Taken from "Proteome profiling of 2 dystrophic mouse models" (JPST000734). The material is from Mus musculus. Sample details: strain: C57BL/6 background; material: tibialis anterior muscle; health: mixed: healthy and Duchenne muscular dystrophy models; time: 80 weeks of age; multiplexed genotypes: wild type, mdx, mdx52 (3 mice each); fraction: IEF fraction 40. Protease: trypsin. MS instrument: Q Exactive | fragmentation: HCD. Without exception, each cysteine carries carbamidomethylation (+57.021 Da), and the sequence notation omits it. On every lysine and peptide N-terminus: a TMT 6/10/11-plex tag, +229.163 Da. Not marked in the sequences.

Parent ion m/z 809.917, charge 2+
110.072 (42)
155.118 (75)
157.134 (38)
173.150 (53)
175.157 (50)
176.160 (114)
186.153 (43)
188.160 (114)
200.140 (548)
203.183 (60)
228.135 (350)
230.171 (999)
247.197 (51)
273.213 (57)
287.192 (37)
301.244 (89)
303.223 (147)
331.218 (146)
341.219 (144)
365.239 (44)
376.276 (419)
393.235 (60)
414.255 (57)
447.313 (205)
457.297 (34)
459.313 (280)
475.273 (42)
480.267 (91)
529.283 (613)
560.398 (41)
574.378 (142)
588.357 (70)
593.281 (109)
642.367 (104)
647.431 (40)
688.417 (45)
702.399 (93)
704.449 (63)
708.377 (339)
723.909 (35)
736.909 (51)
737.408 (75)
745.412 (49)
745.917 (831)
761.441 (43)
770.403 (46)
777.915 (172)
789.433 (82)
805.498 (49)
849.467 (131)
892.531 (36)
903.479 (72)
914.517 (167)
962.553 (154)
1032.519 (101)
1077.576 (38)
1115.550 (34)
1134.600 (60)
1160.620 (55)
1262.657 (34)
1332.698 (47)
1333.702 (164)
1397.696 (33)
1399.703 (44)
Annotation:
376.28	y1 +K
331.22	b1 +T
593.28	b3 +M(+15.99)D
459.31	y2-64
588.36	y3-64
702.40	y4-64
849.47	y5-64
962.55	y6-64
1077.58	y7-64
414.26	b2-64
529.28	b3-64
642.37	b4-64
789.43	b5-64
903.48	b6-64
1032.52	b7-64
303.22	a1
777.92	p-64^2+
230.17	cleaved tag
Peptide matches:
1. TM(+15.99)DIFNEM(+15.99)K: highly likely, 90%
Chemical formula: C64[13C]8H117N13[15N]2O22S2
Cleavages seen: 3 of 8
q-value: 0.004
Species: Mus musculus
Measured neutral mass: 1617.819 Da